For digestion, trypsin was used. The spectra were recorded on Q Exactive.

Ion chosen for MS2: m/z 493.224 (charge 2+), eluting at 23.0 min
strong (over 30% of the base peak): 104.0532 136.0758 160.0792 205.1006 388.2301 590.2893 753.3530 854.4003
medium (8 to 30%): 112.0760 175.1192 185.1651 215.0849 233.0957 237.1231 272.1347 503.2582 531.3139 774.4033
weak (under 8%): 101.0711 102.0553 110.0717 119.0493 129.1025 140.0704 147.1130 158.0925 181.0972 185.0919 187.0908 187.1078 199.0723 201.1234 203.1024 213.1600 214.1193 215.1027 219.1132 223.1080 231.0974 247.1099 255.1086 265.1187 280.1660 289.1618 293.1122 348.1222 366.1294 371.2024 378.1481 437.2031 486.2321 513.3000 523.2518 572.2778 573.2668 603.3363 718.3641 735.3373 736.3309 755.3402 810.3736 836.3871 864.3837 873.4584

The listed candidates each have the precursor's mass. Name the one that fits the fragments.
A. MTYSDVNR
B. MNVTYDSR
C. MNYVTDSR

Candidate A: MTYSDVNR. The b and y ion matches total 8 for A, 2 for B and 2 for C.

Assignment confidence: 99%
Peaks accounted for: 104.0532 is imm(M); 136.0758 is imm(Y); 158.0925 is y(1)-NH3; 175.1192 is y(1); 187.1078 is internal DV-CO; 205.1006 is a(2); 214.1193 is internal VN; 215.0849 is b(2)-H2O; 215.1027 is internal DV; 233.0957 is b(2); 237.1231 is internal TY-CO; 247.1099 is internal TY-H2O; 265.1187 is internal TY; 272.1347 is y(2)-NH3; 289.1618 is y(2); 348.1222 is internal YSD-H2O; 366.1294 is internal YSD; 371.2024 is y(3)-NH3; 378.1481 is b(3)-H2O; 388.2301 is y(3); 486.2321 is y(4)-NH3; 503.2582 is y(4); 572.2778 is y(5)-H2O; 573.2668 is y(5)-NH3; 590.2893 is y(5); 735.3373 is y(6)-H2O; 736.3309 is y(6)-NH3; 753.3530 is y(6); 836.3871 is y(7)-H2O; 854.4003 is y(7)